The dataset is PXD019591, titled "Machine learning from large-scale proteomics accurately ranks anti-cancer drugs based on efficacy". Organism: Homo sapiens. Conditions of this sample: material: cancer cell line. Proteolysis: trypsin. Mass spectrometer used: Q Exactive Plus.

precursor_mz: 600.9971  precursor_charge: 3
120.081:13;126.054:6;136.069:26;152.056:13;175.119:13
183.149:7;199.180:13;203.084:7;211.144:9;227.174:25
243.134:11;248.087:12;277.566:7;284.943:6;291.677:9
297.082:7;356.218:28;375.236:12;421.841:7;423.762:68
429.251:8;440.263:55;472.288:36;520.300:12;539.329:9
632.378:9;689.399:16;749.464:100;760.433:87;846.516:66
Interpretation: T[+79.9663]PPGALLGAPPPLVPAPR, fairly confident
Modifications: phosphorylation on T1 | Molecular formula: C81H134N21O23P | Calculated monoisotopic mass: 1799.9699 Da | Mass error: -0.2 ppm | Share of listed intensity explained: 75% | Backbone bonds with an ion: 6 of 17 | Protein's organism: Homo sapiens | Neutral mass: 1799.969 Da | Residues the ladder does not order: T1-A9, P12-L13, P15-P17
Annotated peaks: {"y1+": 175.119, "int(PL-CO)": 183.149, "int(LL-CO)": 199.180, "int(PL)": 211.144, "int(LL)": 227.174, "y7++": 375.236, "y8++": 423.762, "y4+": 440.263, "y9++": 472.288, "y5+": 539.329, "b7-H3PO4+": 632.378, "b8-H3PO4+": 689.399, "y7+": 749.464, "b9-H3PO4+": 760.433, "y8+": 846.516}